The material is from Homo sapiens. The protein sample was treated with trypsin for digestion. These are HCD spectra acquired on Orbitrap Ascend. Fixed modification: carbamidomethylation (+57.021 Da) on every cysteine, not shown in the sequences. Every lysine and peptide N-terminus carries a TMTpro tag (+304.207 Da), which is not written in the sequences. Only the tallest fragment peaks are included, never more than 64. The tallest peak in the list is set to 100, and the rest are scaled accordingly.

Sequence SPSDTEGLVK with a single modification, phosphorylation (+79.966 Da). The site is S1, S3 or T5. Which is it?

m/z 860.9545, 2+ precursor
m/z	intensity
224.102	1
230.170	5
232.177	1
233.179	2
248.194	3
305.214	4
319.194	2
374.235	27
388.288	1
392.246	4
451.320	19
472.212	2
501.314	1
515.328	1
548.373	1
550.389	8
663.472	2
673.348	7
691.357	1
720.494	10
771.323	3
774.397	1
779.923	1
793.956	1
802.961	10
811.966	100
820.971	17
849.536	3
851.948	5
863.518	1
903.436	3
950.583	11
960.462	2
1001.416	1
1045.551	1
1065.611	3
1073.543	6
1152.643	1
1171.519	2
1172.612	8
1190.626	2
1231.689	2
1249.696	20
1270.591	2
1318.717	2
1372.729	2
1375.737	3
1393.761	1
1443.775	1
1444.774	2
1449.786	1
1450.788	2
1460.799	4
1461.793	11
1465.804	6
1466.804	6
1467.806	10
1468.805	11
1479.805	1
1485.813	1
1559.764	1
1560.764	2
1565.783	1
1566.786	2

Agreement with b1 at 472.212, y8 at 1152.643 and y9 at 1249.696 is found for S1 but not for S3. y6 at 950.583, y7 at 1065.611 and y9 at 1249.696: consistent with S1, not with T5. So it is S1: S[Phospho]PSDTEGLVK.

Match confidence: high
Peak identities: precursor-H3PO4^2 = 811.97, y9 = 1249.70, y1 = 451.32, y6 = 950.58, y4 = 720.49, y2 = 550.39, b9-H3PO4 = 1172.61, b4-H3PO4 = 673.35, b8-H3PO4 = 1073.54, precursor-H2O^2 = 851.95, intact tag = 305.21, y5 = 849.54, b6-H3PO4 = 903.44, y7 = 1065.61, b4 = 771.32, y9-H2O = 1231.69, y3 = 663.47, b1 = 472.21, b7-H3PO4 = 960.46, b9 = 1270.59, b8 = 1171.52, y8 = 1152.64, b5-H3PO4 = 774.40, b6 = 1001.42